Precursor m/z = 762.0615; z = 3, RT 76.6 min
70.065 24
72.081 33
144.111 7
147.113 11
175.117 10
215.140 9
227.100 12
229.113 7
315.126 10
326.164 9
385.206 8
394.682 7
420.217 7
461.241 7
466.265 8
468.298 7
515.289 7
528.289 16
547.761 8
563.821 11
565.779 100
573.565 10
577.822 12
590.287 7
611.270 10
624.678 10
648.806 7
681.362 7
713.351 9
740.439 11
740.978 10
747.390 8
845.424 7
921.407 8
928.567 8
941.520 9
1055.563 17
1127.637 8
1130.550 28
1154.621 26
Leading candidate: DVNVRPLFGGVPLDSQEGGATR
How sure: very likely
Could also be: none close
Backbone bonds with an ion: 7 of 21
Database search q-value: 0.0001
Protein's organism: Haloferax mediterranei
Matched peaks:
175.117 → y1
461.241 → y5
590.287 → y6
1130.550 → y11
565.779 → y11²⁺
681.362 → b6
941.520 → b8
1055.563 → b10
528.289 → b10²⁺
1154.621 → b11
577.822 → b11²⁺
394.682 → y8-NH3²⁺
70.065 → imm. P
72.081 → imm. V

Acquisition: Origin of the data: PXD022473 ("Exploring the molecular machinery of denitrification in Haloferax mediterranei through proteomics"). Sample: Haloferax mediterranei ATCC 33500. The study characterises the membrane proteome of the haloarchaeon Haloferax mediterranei grown anaerobically with nitrate (denitrifying conditions). Membranes were solubilised with Triton X-100 into micelles, which were enriched for denitrification enzymes by two anion-exchange chromatography steps, and the crude extract and eluates were analysed by LC-MS/MS. Sample conditions: strain: R-4 (ATCC 33500); material: membrane fraction (detergent micelles); genotype: wild type; treatment: anaerobic with 50 mM nitrate (denitrifying); time: 6 days anaerobic incubation; medium: 20% salt water with 0.5% yeast extract; extract: Triton X-100 solubilised membrane proteins; method: reversed-phase peptide LC, positive ESI QTOF, Auto MS/MS. The proteins had been digested by trypsin. Note that fragmentation was by CID.